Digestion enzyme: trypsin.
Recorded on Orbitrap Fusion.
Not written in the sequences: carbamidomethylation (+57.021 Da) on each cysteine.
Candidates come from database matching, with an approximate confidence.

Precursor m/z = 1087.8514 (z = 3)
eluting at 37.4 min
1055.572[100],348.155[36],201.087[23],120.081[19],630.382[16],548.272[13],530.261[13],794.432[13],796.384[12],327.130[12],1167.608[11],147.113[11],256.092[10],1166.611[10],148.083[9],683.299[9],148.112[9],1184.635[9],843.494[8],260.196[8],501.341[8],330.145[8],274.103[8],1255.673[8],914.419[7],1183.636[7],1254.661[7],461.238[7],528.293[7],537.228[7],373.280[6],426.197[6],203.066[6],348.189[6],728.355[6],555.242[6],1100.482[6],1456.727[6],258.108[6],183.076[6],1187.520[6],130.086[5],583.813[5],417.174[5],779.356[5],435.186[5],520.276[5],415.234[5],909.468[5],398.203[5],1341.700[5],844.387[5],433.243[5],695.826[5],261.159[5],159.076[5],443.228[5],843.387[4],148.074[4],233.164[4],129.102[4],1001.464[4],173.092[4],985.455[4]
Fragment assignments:
- y1+, 147.113
- y2+, 260.196
- y3+, 373.280
- y4+, 501.341
- y5+, 630.382
- y7+, 843.494
- y9+, 1055.572
- y9++, 528.293
- y10+, 1183.636
- y11+, 1254.661
- y12+, 1341.700
- y13+, 1456.727
- b2+, 201.087
- b3+, 348.155
- b4+, 461.238
- b5+, 548.272
- b13++, 695.826
- y1-H2O+, 129.102
- y1-NH3+, 130.086
- y10-NH3+, 1166.611
- y19-NH3++, 985.455
- b2-H2O+, 183.076
- b3-H2O+, 330.145
- b4-H2O+, 443.228
- b5-H2O+, 530.261
- b7-H2O+, 728.355
- a2+, 173.092
- a4+, 433.243
- a5+, 520.276
- int SA, 159.076
- int DS, 203.066
- int FL-CO, 233.164
- int ADS-H2O, 256.092
- int EQ, 258.108
- int FL, 261.159
- int ADS, 274.103
- int PDN, 327.130
- int FLS, 348.189
- int PDNV, 426.197
- int PDNVE, 555.242
- int PDNVEQ, 683.299
- F immonium, 120.081
- y10-NH3+ isotope, 1167.608
- y10+ isotope, 1184.635
- y11+ isotope, 1255.673
Top candidate: EAFLSPTSKDQADAADSADSAQPDNVEQLIK [0.99]
Precursor mass error: +0.1 ppm
Intensity explained: 80%
Bond coverage: 16 of 30
Measured neutral mass: 3260.532 Da
Residues whose order the peaks leave open: E1-A2, P6-D13, A14-A18, P23-D24, N25-V26